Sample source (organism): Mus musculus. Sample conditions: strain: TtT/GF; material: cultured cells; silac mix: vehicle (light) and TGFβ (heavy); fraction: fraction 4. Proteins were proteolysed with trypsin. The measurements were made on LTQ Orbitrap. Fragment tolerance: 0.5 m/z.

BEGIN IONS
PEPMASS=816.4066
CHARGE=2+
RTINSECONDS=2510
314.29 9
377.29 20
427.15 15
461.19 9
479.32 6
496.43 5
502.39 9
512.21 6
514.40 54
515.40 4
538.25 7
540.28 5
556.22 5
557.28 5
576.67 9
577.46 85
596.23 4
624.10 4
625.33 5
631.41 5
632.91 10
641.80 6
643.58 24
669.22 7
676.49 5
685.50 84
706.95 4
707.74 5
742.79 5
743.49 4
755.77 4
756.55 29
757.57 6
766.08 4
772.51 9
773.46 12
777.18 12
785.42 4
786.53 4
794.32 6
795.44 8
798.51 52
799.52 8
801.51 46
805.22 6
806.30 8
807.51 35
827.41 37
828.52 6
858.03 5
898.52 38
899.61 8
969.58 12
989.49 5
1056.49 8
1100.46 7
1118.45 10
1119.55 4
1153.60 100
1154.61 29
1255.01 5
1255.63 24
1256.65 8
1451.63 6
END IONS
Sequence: FDSEPSAAALEHPVR[Label:13C(6)] (0.99)
Modified residues: a heavy SILAC label on R15 | Chemical formula: C65[13C]6H108N20O24 | Precursor mass error: -3.7 ppm | Explained intensity: 70% | Bonds covered: 12 of 14 | Protein: Protein SON (Son, Q9QX47) | Species: Mus musculus | Neutral mass: 1630.799 Da | Order not shown by the fragments: F1-D2, P13-V14
Peak annotations: {"y3": 377.29, "b4-H2O": 461.19, "b4": 479.32, "y4-H2O": 496.43, "y4": 514.40, "y4 isotope": 515.40, "y11++": 577.46, "y5-H2O": 625.33, "y12-H2O++": 632.91, "y12++": 641.80, "y5": 643.58, "y13++": 685.50, "y6": 756.55, "y6 isotope": 757.57, "b8": 805.22, "prec-H2O++": 807.51, "y7": 827.41, "y7 isotope": 828.52, "y8": 898.52, "y8 isotope": 899.61, "y9": 969.58, "b10": 989.49, "y10": 1056.49, "b11-H2O": 1100.46, "b11": 1118.45, "b11 isotope": 1119.55, "y11": 1153.60, "y11 isotope": 1154.61, "b12": 1255.63, "b12 isotope": 1256.65, "b14": 1451.63}